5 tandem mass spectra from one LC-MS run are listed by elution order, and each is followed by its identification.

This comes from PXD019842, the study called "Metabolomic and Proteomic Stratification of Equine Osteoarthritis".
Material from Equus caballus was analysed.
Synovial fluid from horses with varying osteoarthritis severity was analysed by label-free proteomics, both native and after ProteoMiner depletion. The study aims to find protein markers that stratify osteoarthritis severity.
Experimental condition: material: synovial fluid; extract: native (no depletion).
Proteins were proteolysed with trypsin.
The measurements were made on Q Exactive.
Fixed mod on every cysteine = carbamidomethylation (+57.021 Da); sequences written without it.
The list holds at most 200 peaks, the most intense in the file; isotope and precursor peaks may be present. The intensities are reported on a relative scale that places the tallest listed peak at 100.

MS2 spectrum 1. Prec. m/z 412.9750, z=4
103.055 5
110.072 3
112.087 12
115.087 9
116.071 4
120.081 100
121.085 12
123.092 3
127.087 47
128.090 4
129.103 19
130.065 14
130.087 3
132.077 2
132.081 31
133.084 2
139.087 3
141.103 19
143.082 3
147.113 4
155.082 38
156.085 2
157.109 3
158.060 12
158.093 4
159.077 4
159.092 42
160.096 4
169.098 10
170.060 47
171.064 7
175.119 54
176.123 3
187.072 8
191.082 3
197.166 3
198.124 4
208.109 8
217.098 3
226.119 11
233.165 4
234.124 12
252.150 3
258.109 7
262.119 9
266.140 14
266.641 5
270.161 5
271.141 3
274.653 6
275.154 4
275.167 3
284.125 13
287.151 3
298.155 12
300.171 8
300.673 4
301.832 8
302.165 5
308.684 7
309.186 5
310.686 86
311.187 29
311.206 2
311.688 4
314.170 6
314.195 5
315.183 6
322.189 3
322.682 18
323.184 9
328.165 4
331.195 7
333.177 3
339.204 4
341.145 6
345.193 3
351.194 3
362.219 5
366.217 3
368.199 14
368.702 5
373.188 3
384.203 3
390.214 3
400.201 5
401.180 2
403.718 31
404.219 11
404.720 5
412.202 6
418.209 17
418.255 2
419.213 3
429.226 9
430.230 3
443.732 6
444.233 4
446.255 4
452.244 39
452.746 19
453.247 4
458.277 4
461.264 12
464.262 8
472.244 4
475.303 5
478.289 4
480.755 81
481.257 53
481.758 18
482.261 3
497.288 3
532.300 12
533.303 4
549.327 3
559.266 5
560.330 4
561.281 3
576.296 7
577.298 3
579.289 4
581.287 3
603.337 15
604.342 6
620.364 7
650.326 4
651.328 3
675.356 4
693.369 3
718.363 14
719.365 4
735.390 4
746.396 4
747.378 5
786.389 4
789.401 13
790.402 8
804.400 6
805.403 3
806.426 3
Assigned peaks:
- immonium R-NH3, 112.09
- int. AA-CO, 115.09
- immonium F, 120.08
- immonium F M+1, 121.09
- int. GP-CO, 127.09
- int. GP-CO M+1, 128.09
- int. PA-CO, 141.10
- int. AA, 143.08
- int. GP, 155.08
- int. GP M+1, 156.09
- y1-H2O, 157.11
- b2++, 158.09
- int. AD-CO, 159.08
- immonium W, 159.09
- immonium W M+1, 160.10
- int. PA, 169.10
- y1, 175.12
- y1 M+1, 176.12
- int. AD, 187.07
- int. GPA, 226.12
- int. NF-CO, 234.12
- int. ADA, 258.11
- int. NF, 262.12
- y4++, 275.17
- int. PAD, 284.13
- b2-NH3, 298.16
- y8+++, 301.83
- y8+++ M+1, 302.17
- y5++, 310.69
- y5++ M+1, 311.19
- y5++ M+2, 311.69
- y2-NH3, 314.20
- b2, 315.18
- int. IGPA, 339.20
- int. GPAD, 341.15
- b5++, 345.19
- y6++, 368.20
- y6++ M+1, 368.70
- int. KNF, 390.21
- y7++, 403.72
- y7++ M+1, 404.22
- y7++ M+2, 404.72
- b3, 429.23
- b3 M+1, 430.23
- y8-NH3++, 443.73
- y8-NH3++ M+1, 444.23
- int. AAFR, 446.26
- y8++, 452.24
- y8++ M+1, 452.75
- y8++ M+2, 453.25
- y3-NH3, 461.26
- y9-NH3++, 472.24
- y3, 478.29
- y9++, 480.76
- y9++ M+1, 481.26
- y9++ M+2, 481.76
- y9++ M+3, 482.26
- y4-NH3, 532.30
- y4-NH3 M+1, 533.30
- y4, 549.33
- b4-NH3, 559.27
- b4, 576.30
- b4 M+1, 577.30
- y5-NH3, 603.34
- y5-NH3 M+1, 604.34
- y5, 620.36
- y6-NH3, 718.36
- y6-NH3 M+1, 719.37
- y6, 735.39
- b6, 746.40
- y7-NH3, 789.40
- y7-NH3 M+1, 790.40
- y7, 806.43
Putative peptide: WKNFIGPADAAFRR - 99%
Modifications: none; Explained intensity: 71%; Source protein: Hemopexin (HPX, F6X1I8); Taxon: Equus caballus; Observed mass: 1647.871 Da

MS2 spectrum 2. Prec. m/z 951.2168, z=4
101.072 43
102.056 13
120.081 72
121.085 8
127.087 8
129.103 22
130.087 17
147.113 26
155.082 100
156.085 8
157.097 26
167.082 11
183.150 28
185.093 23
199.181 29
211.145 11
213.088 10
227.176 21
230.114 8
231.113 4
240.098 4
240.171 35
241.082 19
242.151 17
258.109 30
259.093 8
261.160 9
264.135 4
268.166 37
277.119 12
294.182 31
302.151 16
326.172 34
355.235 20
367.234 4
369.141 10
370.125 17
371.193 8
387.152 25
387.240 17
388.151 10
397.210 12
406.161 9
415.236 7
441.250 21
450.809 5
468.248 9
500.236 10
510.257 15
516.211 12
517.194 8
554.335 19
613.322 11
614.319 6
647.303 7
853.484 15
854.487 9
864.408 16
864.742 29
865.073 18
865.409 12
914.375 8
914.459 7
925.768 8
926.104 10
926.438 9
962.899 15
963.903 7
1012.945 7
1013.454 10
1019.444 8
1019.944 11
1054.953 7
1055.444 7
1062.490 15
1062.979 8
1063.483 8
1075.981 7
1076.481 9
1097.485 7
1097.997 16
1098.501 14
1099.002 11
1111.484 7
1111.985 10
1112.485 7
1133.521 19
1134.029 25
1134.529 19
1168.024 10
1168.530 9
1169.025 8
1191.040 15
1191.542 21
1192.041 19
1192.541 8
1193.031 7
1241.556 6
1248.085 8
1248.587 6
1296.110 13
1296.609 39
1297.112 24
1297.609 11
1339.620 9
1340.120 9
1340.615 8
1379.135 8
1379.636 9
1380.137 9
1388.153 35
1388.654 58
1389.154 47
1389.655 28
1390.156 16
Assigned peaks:
- immonium Q, 101.07
- immonium E, 102.06
- immonium F, 120.08
- immonium F M+1, 121.09
- y1-H2O, 129.10
- y1-NH3, 130.09
- y1, 147.11
- a2, 199.18
- b2, 227.18
- int. AAV, 242.15
- int. DAA, 258.11
- int. PGI, 268.17
- y2, 294.18
- int. FPG, 302.15
- int. PLD, 326.17
- b3, 355.24
- int. QEE-H2O, 369.14
- int. LQE, 371.19
- int. QEE, 387.15
- int. EEF-H2O, 388.15
- int. PLDA, 397.21
- int. EEF, 406.16
- int. FPGI, 415.24
- y3, 441.25
- int. PLDAA, 468.25
- int. LQEE, 500.24
- int. PSPLD, 510.26
- y4, 554.34
- b5, 613.32
- b5 M+1, 614.32
- y7, 853.48
- y7 M+1, 854.49
- y22+++, 864.41
- y22+++ M+1, 864.74
- y22+++ M+2, 865.07
- y22+++ M+3, 865.41
- b8, 914.46
- y24+++, 925.77
- y24+++ M+1, 926.10
- y24+++ M+2, 926.44
- y16++, 1012.95
- y16++ M+1, 1013.45
- y17++, 1062.49
- y18++, 1098.00
- y18++ M+1, 1098.50
- y18++ M+2, 1099.00
- y19++, 1133.52
- y19++ M+1, 1134.03
- y19++ M+2, 1134.53
- y20++, 1191.04
- y20++ M+1, 1191.54
- y20++ M+2, 1192.04
- y20++ M+3, 1192.54
- y22++, 1296.11
- y22++ M+1, 1296.61
- y22++ M+2, 1297.11
- y22++ M+3, 1297.61
- y23++, 1339.62
- y23++ M+1, 1340.12
- y23++ M+2, 1340.62
- y24-H2O++, 1379.14
- y24-H2O++ M+1, 1379.64
- y24-H2O++ M+2, 1380.14
- y24++, 1388.15
- y24++ M+1, 1388.65
- y24++ M+2, 1389.15
- y24++ M+3, 1389.66
Putative peptide: LLQEEFPGIPSPLDAAVECHRGECQDEGILFFK - 99%
Modifications: only the fixed ones; Explained intensity: 68%; Source protein: Hemopexin (HPX, F6X1I8); Taxon: Equus caballus; Observed mass: 3800.838 Da

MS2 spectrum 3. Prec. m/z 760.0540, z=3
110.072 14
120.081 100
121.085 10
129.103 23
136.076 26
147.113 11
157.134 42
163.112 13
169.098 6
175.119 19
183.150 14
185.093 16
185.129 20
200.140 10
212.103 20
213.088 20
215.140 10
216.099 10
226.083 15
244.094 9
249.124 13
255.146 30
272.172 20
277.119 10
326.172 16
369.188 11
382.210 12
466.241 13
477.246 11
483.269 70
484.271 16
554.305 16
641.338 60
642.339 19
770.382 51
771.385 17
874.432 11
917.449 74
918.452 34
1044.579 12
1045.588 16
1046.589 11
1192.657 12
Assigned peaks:
- immonium F, 120.08
- immonium F M+1, 121.09
- immonium Y, 136.08
- a2, 157.13
- int. AP, 169.10
- y1, 175.12
- b2, 185.13
- int. PN, 212.10
- int. TI, 215.14
- int. GSA, 216.10
- int. EN-H2O, 226.08
- int. EN, 244.09
- int. FE-CO, 249.12
- y2-NH3, 255.15
- y2, 272.17
- int. FE, 277.12
- y3-NH3, 369.19
- b5-H2O, 382.21
- y4-NH3, 466.24
- y4, 483.27
- y4 M+1, 484.27
- y5, 554.31
- y6, 641.34
- y6 M+1, 642.34
- y7, 770.38
- y7 M+1, 771.39
- b9-H2O, 874.43
- y8, 917.45
- y8 M+1, 918.45
Putative peptide: ALGSAIDYTIENIFESAPNPR - 90%
Modifications: none; Explained intensity: 79%; Source protein: Collagen alpha-3(VI) chain (COL6A3, A0A5F5PTP6); Taxon: Equus caballus; Observed mass: 2277.140 Da

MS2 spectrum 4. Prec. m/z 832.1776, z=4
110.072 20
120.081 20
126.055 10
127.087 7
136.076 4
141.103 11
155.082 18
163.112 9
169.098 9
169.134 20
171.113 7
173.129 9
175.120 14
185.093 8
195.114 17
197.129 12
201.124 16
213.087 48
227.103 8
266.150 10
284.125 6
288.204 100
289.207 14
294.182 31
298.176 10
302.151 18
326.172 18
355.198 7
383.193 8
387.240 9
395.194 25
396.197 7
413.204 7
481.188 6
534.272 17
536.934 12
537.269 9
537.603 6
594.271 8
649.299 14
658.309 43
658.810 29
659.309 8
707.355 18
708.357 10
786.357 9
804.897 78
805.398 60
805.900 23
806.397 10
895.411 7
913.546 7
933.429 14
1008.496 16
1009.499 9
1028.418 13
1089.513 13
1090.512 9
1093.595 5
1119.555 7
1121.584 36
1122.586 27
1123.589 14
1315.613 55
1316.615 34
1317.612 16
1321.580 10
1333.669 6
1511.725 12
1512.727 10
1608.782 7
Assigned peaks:
- immonium H, 110.07
- immonium F, 120.08
- a2, 127.09
- int. AP-CO, 141.10
- b2, 155.08
- int. AP, 169.10
- int. PV-CO, 169.13
- int. IS-CO, 173.13
- y1, 175.12
- int. PD-CO, 185.09
- int. PP, 195.11
- int. PV, 197.13
- int. IS, 201.12
- int. PD, 213.09
- int. PE, 227.10
- int. APP, 266.15
- int. PEG, 284.13
- y2, 288.20
- y2 M+1, 289.21
- int. PPV, 294.18
- b3, 302.15
- int. LPD, 326.17
- int. VPEG, 383.19
- int. PDIS, 413.20
- int. PDHM, 481.19
- y4, 534.27
- y14+++, 536.93
- y14+++ M+1, 537.27
- y14+++ M+2, 537.60
- int. PDHML, 594.27
- y5, 649.30
- y11++, 658.31
- y11++ M+1, 658.81
- y11++ M+2, 659.31
- int. PFLPDH, 707.36
- int. PFLPDH M+1, 708.36
- y6, 786.36
- y14++, 804.90
- y14++ M+1, 805.40
- y14++ M+2, 805.90
- y14++ M+3, 806.40
- b8, 895.41
- y7, 933.43
- b9, 1008.50
- b9 M+1, 1009.50
- y9, 1089.51
- y9 M+1, 1090.51
- a10, 1093.60
- b10, 1121.58
- b10 M+1, 1122.59
- b10 M+2, 1123.59
- y11, 1315.61
- y11 M+1, 1316.62
- y11 M+2, 1317.61
- b12, 1333.67
- y13, 1511.73
- y13 M+1, 1512.73
- y14, 1608.78
Putative peptide: GPFLPDHMLLPDISLAPPVPEGVFHDMDLR - 99%
Modifications: none; Explained intensity: 90%; Source protein: Inter-alpha-trypsin inhibitor heavy chain 4 (ITIH4, A0A3Q2H3F6); Taxon: Equus caballus; Observed mass: 3324.681 Da

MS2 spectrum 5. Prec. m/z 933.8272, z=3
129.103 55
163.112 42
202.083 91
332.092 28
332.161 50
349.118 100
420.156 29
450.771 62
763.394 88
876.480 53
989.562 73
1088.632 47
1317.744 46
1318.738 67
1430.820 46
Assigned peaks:
- y1-H2O, 129.10
- b2, 202.08
- b3-NH3, 332.09
- int. FSP, 332.16
- b3, 349.12
- b4, 420.16
- y8, 763.39
- y9, 876.48
- y10, 989.56
- y11, 1088.63
- y13, 1317.74
- y13 M+1, 1318.74
- y14, 1430.82
Putative peptide: SNM(+15.99)AFSPFSIASLLTQVLLGAGDSTKK - 90%
Modifications: oxidation on M3; Explained intensity: 88%; Source protein: Serpin family G member 1 (SERPING1, F7CZW9); Taxon: Equus caballus; Observed mass: 2798.460 Da